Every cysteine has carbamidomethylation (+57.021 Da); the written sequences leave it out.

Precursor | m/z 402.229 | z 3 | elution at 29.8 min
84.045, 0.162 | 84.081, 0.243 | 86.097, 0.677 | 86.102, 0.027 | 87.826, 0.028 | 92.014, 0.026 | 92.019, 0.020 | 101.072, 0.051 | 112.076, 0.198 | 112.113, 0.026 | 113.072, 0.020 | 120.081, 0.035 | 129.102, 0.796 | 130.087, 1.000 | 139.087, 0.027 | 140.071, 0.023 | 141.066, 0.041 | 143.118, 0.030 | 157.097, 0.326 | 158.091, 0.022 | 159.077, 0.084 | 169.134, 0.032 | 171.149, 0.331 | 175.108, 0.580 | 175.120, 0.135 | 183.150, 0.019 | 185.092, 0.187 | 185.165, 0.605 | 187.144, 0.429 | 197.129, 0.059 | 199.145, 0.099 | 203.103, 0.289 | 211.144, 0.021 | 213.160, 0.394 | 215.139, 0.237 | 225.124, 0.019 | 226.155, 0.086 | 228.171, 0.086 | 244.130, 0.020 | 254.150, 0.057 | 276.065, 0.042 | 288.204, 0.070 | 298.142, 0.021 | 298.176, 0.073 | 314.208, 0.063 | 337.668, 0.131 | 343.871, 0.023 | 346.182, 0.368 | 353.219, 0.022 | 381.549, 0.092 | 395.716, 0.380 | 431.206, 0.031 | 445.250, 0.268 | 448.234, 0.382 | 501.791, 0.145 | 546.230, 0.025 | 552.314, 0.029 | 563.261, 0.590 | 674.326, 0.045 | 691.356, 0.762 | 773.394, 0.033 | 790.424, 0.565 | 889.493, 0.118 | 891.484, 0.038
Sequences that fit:
1. TTLVVKDCIR | secure, 99%
Chemical formula: C51H93N15O16S
Calculated monoisotopic mass: 1203.6645 Da
Bonds covered: 9 of 9
Precursor neutral mass: 1203.665 Da
Residues the ladder does not order: none
Peaks accounted for:
691.356  y5
86.097  immonium L/I
185.165  LV-CO internal
563.261  y4
175.108  a2
790.424  y6
187.144  TL-CO internal
213.160  LV internal
448.234  y3
395.716  y6++
346.182  y5++
171.149  VV-CO internal
203.103  b2
445.250  y7++
84.081  immonium K-NH3
215.139  TL internal
185.092  b2-H2O
501.791  y8++
175.120  y1
337.668  y5-NH3++
889.493  y7
199.145  VV internal
228.171  VK internal
298.176  b3-H2O
288.204  y2
314.208  TLV internal
197.129  TL-H2O internal
674.326  y5-NH3
276.065  DC internal
773.394  y6-NH3
431.206  y3-NH3
552.314  y9++
546.230  y4-NH3
158.091  y1-NH3
244.130  KD internal

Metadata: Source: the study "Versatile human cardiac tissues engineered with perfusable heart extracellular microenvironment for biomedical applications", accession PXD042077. The sample is from Sus scrofa domesticus. Experimental condition: material: decellularized heart extracellular matrix hydrogel. enzyme=trypsin. Instrument: Q Exactive HF, HCD.